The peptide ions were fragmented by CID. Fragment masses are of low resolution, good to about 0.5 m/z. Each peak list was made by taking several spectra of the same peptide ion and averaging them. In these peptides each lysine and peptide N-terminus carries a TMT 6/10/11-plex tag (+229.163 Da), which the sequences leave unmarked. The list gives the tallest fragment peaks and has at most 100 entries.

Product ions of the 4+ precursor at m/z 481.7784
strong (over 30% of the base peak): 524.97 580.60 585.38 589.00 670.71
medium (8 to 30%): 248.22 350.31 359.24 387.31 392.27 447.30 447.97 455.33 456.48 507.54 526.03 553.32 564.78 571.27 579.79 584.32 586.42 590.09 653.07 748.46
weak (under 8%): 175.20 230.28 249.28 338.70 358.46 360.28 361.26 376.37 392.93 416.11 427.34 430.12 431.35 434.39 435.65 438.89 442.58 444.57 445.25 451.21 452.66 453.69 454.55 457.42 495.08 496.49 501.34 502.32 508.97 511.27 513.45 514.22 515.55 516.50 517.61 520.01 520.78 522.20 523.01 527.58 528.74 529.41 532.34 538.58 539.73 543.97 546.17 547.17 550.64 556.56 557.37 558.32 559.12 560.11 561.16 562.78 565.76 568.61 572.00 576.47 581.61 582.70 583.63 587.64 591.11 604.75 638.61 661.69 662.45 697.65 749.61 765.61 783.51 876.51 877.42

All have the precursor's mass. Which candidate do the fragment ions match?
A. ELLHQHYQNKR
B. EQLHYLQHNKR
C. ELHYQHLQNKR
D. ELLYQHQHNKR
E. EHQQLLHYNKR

D, sequence ELLYQHQHNKR.

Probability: 99%
Ion assignments: 175.20 y1, 350.31 y6+++, 359.24 b1, 360.28 b1 13C, 392.27 y4++, 447.30 y8+++ or y5-H2O++, 456.48 y5++, 507.54 b6++, 524.97 y6++, 532.34 y2, 571.27 b7++, 584.32 b10+++, 585.38 b3, 586.42 b3 13C, 589.00 y7++, 670.71 y8++, 748.46 b4, 749.61 b4 13C, 876.51 b5, 877.42 b5 13C